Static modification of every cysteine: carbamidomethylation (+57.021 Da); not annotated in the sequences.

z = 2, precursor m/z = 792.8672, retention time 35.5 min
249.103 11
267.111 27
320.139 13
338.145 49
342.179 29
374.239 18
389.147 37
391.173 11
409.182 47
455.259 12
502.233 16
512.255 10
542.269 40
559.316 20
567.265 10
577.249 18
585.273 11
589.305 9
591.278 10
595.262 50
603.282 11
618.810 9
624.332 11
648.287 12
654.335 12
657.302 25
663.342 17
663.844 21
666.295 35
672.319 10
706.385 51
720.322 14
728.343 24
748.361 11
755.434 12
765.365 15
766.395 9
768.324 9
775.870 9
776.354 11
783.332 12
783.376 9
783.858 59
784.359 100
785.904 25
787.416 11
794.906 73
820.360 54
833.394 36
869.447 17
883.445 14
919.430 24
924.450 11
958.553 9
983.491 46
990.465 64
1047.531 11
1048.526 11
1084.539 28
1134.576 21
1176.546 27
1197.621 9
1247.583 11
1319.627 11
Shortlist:
#1 EHAAWAVYDYGFR (firm, 99%)
Formula: C75H97N19O20
Monoisotopic mass: 1583.7157 Da
Precursor error: +2.6 ppm
Cleavages seen: 9 of 12
Order taken from the database: Y10-R13
Interpreted peaks:
249.103 11 unknown
267.111 27 b2
320.139 13 unknown
338.145 49 b3
342.179 29 unknown
374.239 18 unknown
389.147 37 unknown
391.173 11 b4-18
409.182 47 b4
455.259 12 unknown
502.233 16 unknown
512.255 10 unknown
542.269 40 y4
559.316 20 unknown
567.265 10 a5
577.249 18 b5-18
585.273 11 unknown
589.305 9 unknown
591.278 10 unknown
595.262 50 b5
603.282 11 unknown
618.810 9 unknown
624.332 11 unknown
648.287 12 b6-18
654.335 12 unknown
657.302 25 y5
663.342 17 unknown
663.844 21 unknown
666.295 35 b6
672.319 10 unknown
706.385 51 unknown
720.322 14 unknown
728.343 24 y12(2+)
748.361 11 unknown
755.434 12 unknown
765.365 15 b7
766.395 9 unknown
768.324 9 unknown
775.870 9 unknown
776.354 11 unknown
783.332 12 unknown
783.376 9 unknown
783.858 59 precursor-18(2+)
784.359 100 precursor-18(2+) iso1
785.904 25 unknown
787.416 11 unknown
794.906 73 unknown
820.360 54 y6
833.394 36 unknown
869.447 17 unknown
883.445 14 unknown
919.430 24 y7
924.450 11 unknown
958.553 9 unknown
983.491 46 unknown
990.465 64 y8
1047.531 11 unknown
1048.526 11 unknown
1084.539 28 unknown
1134.576 21 unknown
1176.546 27 y9
1197.621 9 unknown
1247.583 11 y10
1319.627 11 unknown

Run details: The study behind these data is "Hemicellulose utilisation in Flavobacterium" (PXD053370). The sample under study is from Flavobacterium sp. F52. Proteolysis: trypsin. The measurements were made on Orbitrap Fusion.